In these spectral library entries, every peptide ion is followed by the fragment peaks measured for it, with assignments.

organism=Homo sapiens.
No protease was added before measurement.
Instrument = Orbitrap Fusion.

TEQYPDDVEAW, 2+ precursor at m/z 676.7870
101.069 33
102.055 82 Imm-E
120.081 69
132.081 15
136.076 45 Imm-Y
146.060 44
149.407 11
150.886 11
155.082 13
159.092 166 Imm-W
173.092 21
173.438 96
173.448 50
184.106 11
187.108 25
188.071 999
190.270 12
197.129 13
201.087 12
203.103 91 a2
205.097 512 y1
208.682 11
213.088 59 b2-H2O
215.103 13
229.118 35
230.129 11
231.098 104 b2
242.384 15
243.108 28
258.108 32
264.134 59
276.135 244 y2
292.130 50
316.855 33
316.877 17
324.843 13
328.114 443 internal PDD
341.144 20 b3-H2O
359.156 267 b3
381.177 33
399.188 128
421.827 25
421.868 20
427.182 156 internal PDDV
439.146 23
491.178 69 internal YPDD
494.228 34 a4
504.209 20 b4-H2O
510.222 34
522.219 160 b4
528.231 28
538.217 30
556.225 250 internal PDDVE
562.251 74
602.213 24
627.263 101 internal PDDVEA
719.289 24
790.332 24
819.362 21
831.345 39 y7
849.331 106 b7
880.170 46
930.387 25 b8-H2O
948.399 45 b8
Confidence in the match: high, 99%